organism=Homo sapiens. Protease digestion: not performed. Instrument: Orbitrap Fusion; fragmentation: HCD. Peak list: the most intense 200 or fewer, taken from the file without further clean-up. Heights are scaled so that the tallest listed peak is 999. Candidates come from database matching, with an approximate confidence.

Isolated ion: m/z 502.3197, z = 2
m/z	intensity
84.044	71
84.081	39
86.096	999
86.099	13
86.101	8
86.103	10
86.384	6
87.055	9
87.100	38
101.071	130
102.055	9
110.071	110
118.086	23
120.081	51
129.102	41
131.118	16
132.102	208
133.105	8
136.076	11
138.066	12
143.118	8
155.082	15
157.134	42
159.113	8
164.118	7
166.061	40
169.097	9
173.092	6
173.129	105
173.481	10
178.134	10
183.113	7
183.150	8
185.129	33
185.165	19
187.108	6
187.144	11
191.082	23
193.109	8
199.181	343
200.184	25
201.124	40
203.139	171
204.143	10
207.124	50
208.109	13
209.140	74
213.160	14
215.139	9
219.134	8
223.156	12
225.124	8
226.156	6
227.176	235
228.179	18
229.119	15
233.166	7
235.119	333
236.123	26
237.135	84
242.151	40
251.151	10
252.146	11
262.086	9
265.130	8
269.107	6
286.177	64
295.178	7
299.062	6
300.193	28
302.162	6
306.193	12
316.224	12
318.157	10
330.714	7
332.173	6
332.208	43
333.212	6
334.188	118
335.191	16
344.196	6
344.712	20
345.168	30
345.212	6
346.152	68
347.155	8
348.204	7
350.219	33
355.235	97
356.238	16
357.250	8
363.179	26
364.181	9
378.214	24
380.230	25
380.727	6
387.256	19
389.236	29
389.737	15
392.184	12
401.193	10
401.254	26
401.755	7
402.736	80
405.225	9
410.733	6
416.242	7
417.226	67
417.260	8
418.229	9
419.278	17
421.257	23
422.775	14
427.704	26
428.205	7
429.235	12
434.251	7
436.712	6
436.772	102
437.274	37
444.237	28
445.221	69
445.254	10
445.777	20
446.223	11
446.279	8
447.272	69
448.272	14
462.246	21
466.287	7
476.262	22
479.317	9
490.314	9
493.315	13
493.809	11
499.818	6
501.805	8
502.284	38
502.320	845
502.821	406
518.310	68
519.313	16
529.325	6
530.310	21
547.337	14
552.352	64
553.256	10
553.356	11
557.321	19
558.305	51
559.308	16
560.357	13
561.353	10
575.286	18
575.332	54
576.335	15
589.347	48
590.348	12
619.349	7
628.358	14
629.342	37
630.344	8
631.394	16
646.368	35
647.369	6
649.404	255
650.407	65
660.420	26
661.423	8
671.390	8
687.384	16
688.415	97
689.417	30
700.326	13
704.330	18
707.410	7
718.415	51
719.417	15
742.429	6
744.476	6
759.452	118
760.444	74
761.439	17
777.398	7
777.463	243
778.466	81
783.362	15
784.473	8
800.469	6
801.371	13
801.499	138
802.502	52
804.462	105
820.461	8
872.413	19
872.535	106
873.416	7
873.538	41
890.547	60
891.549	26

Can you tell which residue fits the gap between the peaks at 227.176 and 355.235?
The residue mass of glutamine (Q) is 128.059, which matches the gap of 128.059.

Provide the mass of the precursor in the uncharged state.
Applying (m/z − 1.00728) × 2 yields 1002.625 Da.

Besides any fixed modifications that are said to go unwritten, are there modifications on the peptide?
No, none to report.

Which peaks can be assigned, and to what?
y1 (132.102); y2 (203.139); y3 (316.224); y5 (552.352); y6 (649.404); y7 (777.463); y7++ (389.236); y8 (890.547); y8++ (445.777); b2 (227.176); b3 (355.235); b5 (589.347); b5++ (295.178); b6 (688.415); b6++ (344.712); b7 (801.499); b7++ (401.254); b8 (872.535); b8++ (436.772); y2-H2O (185.129); y7-NH3 (760.444); b6-NH3 (671.390); b7-NH3 (784.473); a2 (199.181); a5 (561.353); a6 (660.420); p-H2O++ (493.315); p-NH3++ (493.809); p++ (502.320); internal VI-CO (185.165); internal PH-CO (207.124); internal HV-CO (209.140); internal VI (213.160); internal PH (235.119); internal HV (237.135); internal LQ (242.151); internal PHV (334.188); internal HVI (350.219); internal QPH (363.179); internal HVIA (421.257); internal PHVI (447.272); internal QPHV (462.246); internal LQPH (476.262); internal PHVIA (518.310); imm. Q-NH3 (84.044); imm. L/I (86.096); imm. Q (101.071); imm. H (110.071); y1 isotope (133.105); a2 isotope (200.184); y2 isotope (204.143); b2 isotope (228.179); internal PH isotope (236.123); internal PHV isotope (335.191); b6++ isotope (345.212); b3 isotope (356.238); internal QPH isotope (364.181); y7++ isotope (389.737); b7++ isotope (401.755); b8++ isotope (437.274); y8++ isotope (446.279); internal PHVI isotope (448.272); p++ isotope (502.821); internal PHVIA isotope (519.313); y5 isotope (553.356); b5 isotope (590.348); y6 isotope (650.407); a6 isotope (661.423); b6 isotope (689.417); y7 isotope (778.466); b7 isotope (802.502); b8 isotope (873.538); y8 isotope (891.549)

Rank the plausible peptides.
ILQPHVIAL, confident

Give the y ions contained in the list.
y1, y2, y3, y5, y6, y7 and y8.

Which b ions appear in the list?
b2, b3, b5, b6, b7 and b8.

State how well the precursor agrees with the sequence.
m/z (calc) = 502.3186; error = +2.2 ppm.